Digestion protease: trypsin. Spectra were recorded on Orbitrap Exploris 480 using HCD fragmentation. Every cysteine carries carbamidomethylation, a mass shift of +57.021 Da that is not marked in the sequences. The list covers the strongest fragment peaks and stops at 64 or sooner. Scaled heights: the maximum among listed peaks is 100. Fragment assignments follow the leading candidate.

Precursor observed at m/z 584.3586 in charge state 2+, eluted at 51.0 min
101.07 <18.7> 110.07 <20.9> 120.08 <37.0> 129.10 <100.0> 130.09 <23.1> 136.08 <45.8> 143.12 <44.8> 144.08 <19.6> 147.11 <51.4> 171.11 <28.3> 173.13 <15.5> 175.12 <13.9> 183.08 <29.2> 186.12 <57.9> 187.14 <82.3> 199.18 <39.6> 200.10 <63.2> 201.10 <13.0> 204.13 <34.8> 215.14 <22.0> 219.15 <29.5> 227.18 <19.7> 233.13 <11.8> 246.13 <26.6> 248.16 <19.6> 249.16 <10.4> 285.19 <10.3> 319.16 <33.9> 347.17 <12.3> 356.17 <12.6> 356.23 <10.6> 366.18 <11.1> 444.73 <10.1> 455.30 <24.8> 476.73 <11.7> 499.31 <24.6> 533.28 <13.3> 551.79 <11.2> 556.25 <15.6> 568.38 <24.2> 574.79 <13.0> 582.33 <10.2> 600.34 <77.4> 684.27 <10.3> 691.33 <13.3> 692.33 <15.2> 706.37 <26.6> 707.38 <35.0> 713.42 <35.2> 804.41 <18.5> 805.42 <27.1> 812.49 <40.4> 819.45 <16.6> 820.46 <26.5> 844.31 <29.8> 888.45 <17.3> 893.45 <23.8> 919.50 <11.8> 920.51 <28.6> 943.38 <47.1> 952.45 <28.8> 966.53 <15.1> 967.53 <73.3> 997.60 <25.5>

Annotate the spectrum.
147.11 y1+ | 204.13 y2+ | 319.16 y3+ | 600.34 y6+ | 713.42 y7+ | 812.49 y8+ | 997.60 y10+ | 499.31 y10++ | 171.11 b2+ | 356.23 b4+ | 455.30 b5+ | 568.38 b6+ | 129.10 y1-H2O+ | 130.09 y1-NH3+ | 186.12 y2-H2O+ | 143.12 a2+ | 285.19 int VGK

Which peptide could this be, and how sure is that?
AVGKVIPALN(deam)GK (very high)

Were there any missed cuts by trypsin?
1, located after K4.

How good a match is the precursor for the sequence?
The deviation from the calculated m/z of 584.3584 is +0.3 ppm.

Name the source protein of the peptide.
Glyceraldehyde-3-phosphate dehydrogenase (BT_4263, Q89ZV8, Bacteroides thetaiotaomicron), residues 216 to 227; number of other genes with the same peptide: 2.

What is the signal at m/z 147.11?
That peak, m/z 147.11, is y1+: the last residue (K), charge 1+.